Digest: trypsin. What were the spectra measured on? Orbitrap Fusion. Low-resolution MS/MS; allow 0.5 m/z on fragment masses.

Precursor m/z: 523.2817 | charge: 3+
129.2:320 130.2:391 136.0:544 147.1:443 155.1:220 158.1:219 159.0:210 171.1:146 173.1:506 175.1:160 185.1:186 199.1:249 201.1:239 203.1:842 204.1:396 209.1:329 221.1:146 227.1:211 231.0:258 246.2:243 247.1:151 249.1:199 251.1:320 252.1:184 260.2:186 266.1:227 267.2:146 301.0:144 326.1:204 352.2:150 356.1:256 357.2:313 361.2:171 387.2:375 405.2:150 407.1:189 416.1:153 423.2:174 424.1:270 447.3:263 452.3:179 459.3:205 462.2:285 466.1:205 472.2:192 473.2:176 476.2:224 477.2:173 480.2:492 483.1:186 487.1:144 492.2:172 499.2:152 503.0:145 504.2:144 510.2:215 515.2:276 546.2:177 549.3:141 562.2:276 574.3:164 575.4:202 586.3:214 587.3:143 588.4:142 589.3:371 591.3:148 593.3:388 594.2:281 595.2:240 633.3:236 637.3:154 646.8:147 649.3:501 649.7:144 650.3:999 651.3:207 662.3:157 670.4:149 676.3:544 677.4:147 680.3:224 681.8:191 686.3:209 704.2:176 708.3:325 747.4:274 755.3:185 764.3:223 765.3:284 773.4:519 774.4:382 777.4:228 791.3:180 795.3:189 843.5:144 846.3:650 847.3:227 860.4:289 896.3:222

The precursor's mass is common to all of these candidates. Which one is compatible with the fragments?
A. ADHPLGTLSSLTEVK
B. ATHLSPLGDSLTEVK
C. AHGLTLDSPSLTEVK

The answer is C.

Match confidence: 99%
Matched peaks:
y6: 676.3
y7: 773.4
b5: 480.2
y1: 147.1
b6: 593.3
y7++: 387.2
y5: 589.3
b2: 209.1
b7: 708.3
y8: 860.4
b5-H2O: 462.2
y2: 246.2
b3: 266.1
y4: 476.2
y13++: 680.3
b8: 795.3
b4-H2O: 361.2
y6 13C: 677.4